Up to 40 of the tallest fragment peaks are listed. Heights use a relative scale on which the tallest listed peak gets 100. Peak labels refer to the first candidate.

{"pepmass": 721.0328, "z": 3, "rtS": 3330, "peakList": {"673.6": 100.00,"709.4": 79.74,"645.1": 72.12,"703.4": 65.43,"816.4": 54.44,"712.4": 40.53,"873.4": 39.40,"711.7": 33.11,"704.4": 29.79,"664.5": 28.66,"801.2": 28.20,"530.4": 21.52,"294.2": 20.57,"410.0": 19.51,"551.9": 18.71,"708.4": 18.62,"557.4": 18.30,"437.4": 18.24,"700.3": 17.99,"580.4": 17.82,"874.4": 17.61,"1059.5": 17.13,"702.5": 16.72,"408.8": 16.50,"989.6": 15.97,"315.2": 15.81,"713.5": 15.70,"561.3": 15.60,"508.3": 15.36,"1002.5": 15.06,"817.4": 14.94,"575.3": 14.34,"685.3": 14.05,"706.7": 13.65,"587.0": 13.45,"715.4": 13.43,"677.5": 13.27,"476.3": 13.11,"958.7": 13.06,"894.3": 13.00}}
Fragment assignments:
408.8 y8++
437.4 y9++
530.4 y11++
551.9 b10++
561.3 y5
580.4 b11++
587.0 y12++
645.1 b12++
664.5 b13-H2O++
673.6 b13++
715.4 precursor-H2O+++
801.2 b16++
816.4 y8
817.4 y8 M+1
873.4 y9
874.4 y9 M+1
894.3 b18++
958.7 b19++
989.6 b9
1002.5 y10
1059.5 y11
Ranked matches:
- QGHLPTILELGEGPGTGEEAR, fairly confident, 90%
Modifications: none
Formula: C92H149N27O33
Monoisotopic mass: 2160.0811 Da
Share of listed intensity explained: 54%
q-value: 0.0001
Source protein: Leucine-rich repeat-containing protein 75A (Lrrc75a, Q7TSF4)
Order taken from the database: Q1-E9, P14-T16, G17-E18, A20-R21

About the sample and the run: Organism of origin: Mus musculus. The sample: strain: C57BL/6; material: brain cortex. Protease: trypsin. Fragmentation: CID; instrument: Orbitrap Fusion Lumos. Expect fragment mass errors of up to 0.5 m/z.